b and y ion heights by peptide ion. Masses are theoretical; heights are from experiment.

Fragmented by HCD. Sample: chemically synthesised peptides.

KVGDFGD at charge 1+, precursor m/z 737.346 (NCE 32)
(134.045,2) y(1)
(191.066,10) y(2)
(228.171,14) b(2)
(285.192,24) b(3)
(338.135,59) y(3)
(400.219,100) b(4)
(453.162,5) y(4)
(510.183,22) y(5)
(547.287,41) b(5)
(604.309,20) b(6)
(609.251,33) y(6)

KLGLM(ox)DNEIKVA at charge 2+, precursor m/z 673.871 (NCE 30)
(189.123,16) y(2)
(242.186,18) b(2)
(299.208,2) b(3)
(317.218,29) y(3)
(412.292,2) b(4)
(430.302,6) y(4)
(459.223,14) b(8)^2
(559.327,2) b(5)
(579.813,8) b(10)^2
(629.347,71) b(11)^2
(673.388,12) y(6)
(788.397,10) b(7)
(917.440,53) b(8)
(935.450,2) y(8)
(1030.524,100) b(9)
(1048.534,4) y(9)
(1105.556,8) y(10)
(1158.619,14) b(10)
(1218.640,4) y(11)

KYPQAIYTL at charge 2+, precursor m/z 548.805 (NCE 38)
(132.102,67) y(1)
(233.150,100) y(2)
(259.142,5) b(4)^2
(292.166,14) b(2)
(294.661,3) b(5)^2
(396.213,3) y(3)
(517.277,12) b(4)
(588.314,52) b(5)
(701.398,38) b(6)
(864.461,10) b(7)

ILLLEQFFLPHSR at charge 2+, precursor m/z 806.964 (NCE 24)
(175.119,3) y(1)
(227.175,28) b(2)
(262.151,7) y(2)
(340.259,30) b(3)
(399.210,3) y(3)
(453.344,6) b(4)
(496.263,100) y(4)
(516.275,1) y(8)^2
(580.796,3) y(9)^2
(582.386,7) b(5)
(609.347,24) y(5)
(637.338,14) y(10)^2
(693.880,28) y(11)^2
(710.445,6) b(6)
(750.422,8) y(12)^2
(756.415,28) y(6)
(857.513,10) b(7)
(903.484,26) y(7)
(1004.582,20) b(8)
(1031.542,27) y(8)
(1117.666,14) b(9)
(1160.585,33) y(9)
(1273.669,17) y(10)
(1351.777,3) b(11)
(1386.753,9) y(11)
(1438.809,2) b(12)

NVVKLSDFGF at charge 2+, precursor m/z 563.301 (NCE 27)
(166.086,48) y(1)
(214.119,40) b(2)
(223.108,44) y(2)
(313.187,10) b(3)
(370.176,5) y(3)
(485.203,2) y(4)
(554.366,3) b(5)
(572.235,2) y(5)
(641.398,3) b(6)
(685.319,4) y(6)
(756.425,14) b(7)
(813.414,27) y(7)
(903.493,12) b(8)
(912.483,100) y(8)
(960.515,15) b(9)
(1011.551,2) y(9)

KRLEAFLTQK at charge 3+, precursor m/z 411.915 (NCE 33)
(147.113,42) y(1)
(245.155,4) y(4)^2
(264.169,3) b(4)^2
(275.171,27) y(2)
(285.203,6) b(2)
(299.687,8) b(5)^2
(373.221,15) b(6)^2
(376.219,100) y(3)
(398.287,4) b(3)
(429.763,4) b(7)^2
(489.303,60) y(4)
(527.330,37) b(4)
(598.367,41) b(5)
(636.372,23) y(5)
(707.409,7) y(6)
(745.436,47) b(6)
(858.520,10) b(7)
(959.567,5) b(8)

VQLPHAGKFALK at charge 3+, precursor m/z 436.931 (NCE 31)
(147.113,23) y(1)
(228.134,40) b(2)
(260.197,9) y(2)
(288.169,3) b(5)^2
(331.234,5) y(3)
(341.218,3) b(3)
(367.732,3) y(7)^2
(436.261,83) y(8)^2
(478.302,6) y(4)
(484.787,100) y(9)^2
(541.329,30) y(10)^2
(605.359,14) y(11)^2
(663.419,19) y(6)
(734.456,37) y(7)
(871.515,14) y(8)
(968.568,23) y(9)

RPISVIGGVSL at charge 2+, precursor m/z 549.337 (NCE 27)
(132.102,19) y(1)
(219.134,86) y(2)
(318.202,1) y(3)
(362.229,3) b(7)^2
(367.245,2) b(3)
(390.740,12) b(8)^2
(432.245,2) y(5)
(440.274,9) b(9)^2
(454.277,1) b(4)
(483.790,26) b(10)^2
(545.329,4) y(6)
(553.346,8) b(5)
(666.430,21) b(6)
(723.451,7) b(7)
(780.473,58) b(8)
(879.541,100) b(9)
(966.573,16) b(10)

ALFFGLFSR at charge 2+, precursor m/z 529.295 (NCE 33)
(175.119,4) y(1)
(185.128,39) b(2)
(262.151,5) y(2)
(332.197,16) b(3)
(363.700,3) y(6)^2
(409.219,14) y(3)
(437.235,3) y(7)^2
(522.303,10) y(4)
(579.325,100) y(5)
(726.393,85) y(6)
(873.462,77) y(7)
(986.546,1) y(8)

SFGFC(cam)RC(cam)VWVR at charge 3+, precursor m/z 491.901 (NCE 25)
(235.108,7) b(2)
(292.129,1) b(3)
(460.267,2) y(3)
(518.252,4) y(7)^2
(591.787,6) y(8)^2
(620.297,100) y(9)^2
(693.832,3) y(10)^2

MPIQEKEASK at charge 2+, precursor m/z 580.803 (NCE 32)
(147.113,24) y(1)
(229.101,10) b(2)
(234.145,9) y(2)
(305.182,8) y(3)
(342.185,22) b(3)
(434.225,6) y(4)
(466.756,14) y(8)^2
(470.243,5) b(4)
(515.282,100) y(9)^2
(562.320,6) y(5)
(691.362,23) y(6)
(819.421,35) y(7)
(927.460,4) b(8)
(932.505,23) y(8)
(1014.492,10) b(9)
(1029.557,24) y(9)

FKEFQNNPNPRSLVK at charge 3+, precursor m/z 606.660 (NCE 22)
(147.113,15) y(1)
(246.181,3) y(2)
(276.171,23) b(2)
(405.213,10) b(3)
(454.717,2) b(7)^2
(455.777,8) y(8)^2
(512.799,3) y(9)^2
(560.265,2) b(9)^2
(569.820,10) y(10)^2
(633.849,8) y(11)^2
(680.340,3) b(5)
(699.451,5) y(6)
(707.383,30) y(12)^2
(771.905,100) y(13)^2
(786.900,7) b(13)^2
(835.952,3) y(14)^2
(836.434,24) b(14)^2
(908.426,3) b(7)
(910.547,6) y(8)